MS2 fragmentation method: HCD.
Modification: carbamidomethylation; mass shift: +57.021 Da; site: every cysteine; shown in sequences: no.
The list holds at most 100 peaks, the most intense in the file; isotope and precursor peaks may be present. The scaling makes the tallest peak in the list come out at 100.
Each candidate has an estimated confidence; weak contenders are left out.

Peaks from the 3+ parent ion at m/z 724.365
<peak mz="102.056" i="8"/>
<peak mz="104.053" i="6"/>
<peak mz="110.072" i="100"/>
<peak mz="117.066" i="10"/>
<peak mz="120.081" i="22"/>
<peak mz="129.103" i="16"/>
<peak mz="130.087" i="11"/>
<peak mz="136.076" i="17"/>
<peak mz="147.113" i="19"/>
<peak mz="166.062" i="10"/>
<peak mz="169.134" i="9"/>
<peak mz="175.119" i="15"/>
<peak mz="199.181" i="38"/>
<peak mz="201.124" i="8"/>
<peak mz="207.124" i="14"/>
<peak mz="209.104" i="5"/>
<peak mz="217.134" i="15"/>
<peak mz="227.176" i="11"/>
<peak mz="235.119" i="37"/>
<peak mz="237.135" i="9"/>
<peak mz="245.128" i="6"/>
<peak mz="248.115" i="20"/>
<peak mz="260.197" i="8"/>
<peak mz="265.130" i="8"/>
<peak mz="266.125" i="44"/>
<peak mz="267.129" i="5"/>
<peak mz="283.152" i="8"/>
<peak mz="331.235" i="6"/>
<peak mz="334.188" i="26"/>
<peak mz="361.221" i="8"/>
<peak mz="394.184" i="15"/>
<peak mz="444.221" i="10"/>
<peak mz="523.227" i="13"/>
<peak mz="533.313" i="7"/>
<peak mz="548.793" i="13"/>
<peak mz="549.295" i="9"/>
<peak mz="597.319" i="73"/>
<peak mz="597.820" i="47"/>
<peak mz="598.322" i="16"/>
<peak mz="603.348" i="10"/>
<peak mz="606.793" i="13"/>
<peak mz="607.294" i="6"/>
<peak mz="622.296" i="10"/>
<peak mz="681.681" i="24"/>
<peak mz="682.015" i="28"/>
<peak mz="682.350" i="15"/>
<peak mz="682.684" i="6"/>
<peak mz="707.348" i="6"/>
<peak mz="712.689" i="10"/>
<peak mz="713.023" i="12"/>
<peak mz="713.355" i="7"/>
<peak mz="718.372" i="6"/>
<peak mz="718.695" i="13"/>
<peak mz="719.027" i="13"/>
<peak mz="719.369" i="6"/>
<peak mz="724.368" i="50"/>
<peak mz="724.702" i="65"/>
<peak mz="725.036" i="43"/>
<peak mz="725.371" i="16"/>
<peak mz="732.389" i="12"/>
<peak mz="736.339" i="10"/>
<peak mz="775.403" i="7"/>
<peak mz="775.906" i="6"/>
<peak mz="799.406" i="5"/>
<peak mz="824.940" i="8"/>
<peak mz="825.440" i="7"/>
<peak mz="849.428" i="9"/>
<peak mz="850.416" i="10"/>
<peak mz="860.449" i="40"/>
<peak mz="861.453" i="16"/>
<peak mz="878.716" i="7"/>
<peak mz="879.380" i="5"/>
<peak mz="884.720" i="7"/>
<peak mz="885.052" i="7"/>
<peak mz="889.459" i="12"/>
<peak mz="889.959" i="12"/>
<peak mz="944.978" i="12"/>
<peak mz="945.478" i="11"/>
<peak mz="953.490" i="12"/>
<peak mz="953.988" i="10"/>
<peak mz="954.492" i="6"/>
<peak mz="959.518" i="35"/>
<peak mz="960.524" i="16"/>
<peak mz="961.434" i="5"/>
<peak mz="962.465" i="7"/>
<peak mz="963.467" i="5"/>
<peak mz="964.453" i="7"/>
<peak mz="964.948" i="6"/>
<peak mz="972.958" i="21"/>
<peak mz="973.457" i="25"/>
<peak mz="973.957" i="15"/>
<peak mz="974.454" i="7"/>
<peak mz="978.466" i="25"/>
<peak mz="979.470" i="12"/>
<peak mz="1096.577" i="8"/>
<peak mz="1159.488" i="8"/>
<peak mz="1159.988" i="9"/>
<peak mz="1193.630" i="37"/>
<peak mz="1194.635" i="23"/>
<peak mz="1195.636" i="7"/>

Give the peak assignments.
y1 175.119
y3 361.221
y5 603.348
y6 732.389
y7 860.449
y8 959.518
y9 1096.577
y9^2 548.793
y10 1193.630
y10^2 597.319
y13^2 775.403
y14^2 824.940
y15^2 889.459
y16^2 953.490
y17^3 681.681
b3 266.125
b4 394.184
b5 523.227
b6 622.296
b7 736.339
b8 849.428
b9 978.466
b11^2 606.793
y2-17 245.128
y16-17^2 944.978
b3-18 248.115
b9-17 961.434
p-17^3 718.695
p^3 724.368
PH-28 internal 207.124
AH internal 209.104
PH internal 235.119
HV internal 237.135
PHV internal 334.188
E immonium 102.056
H immonium 110.072
b3 13C 267.129
y9^2 13C 549.295
y10^2 13C 597.820
y10^2 13C2 598.322
b11^2 13C 607.294
y17^3 13C 682.015
y17^3 13C2 682.350
y17^3 13C3 682.684
p-17^3 13C 719.027
p^3 13C 724.702
p^3 13C2 725.036
p^3 13C3 725.371
y13^2 13C 775.906
y14^2 13C 825.440
y7 13C 861.453
y15^2 13C 889.959
y16-17^2 13C 945.478
y16^2 13C 953.988
y16^2 13C2 954.492
y8 13C 960.524
b9 13C 979.470
y10 13C 1194.635
y10 13C2 1195.636

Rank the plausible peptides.
GAHQEVNLEPHVQEIEVSR
Assignment confidence: 99%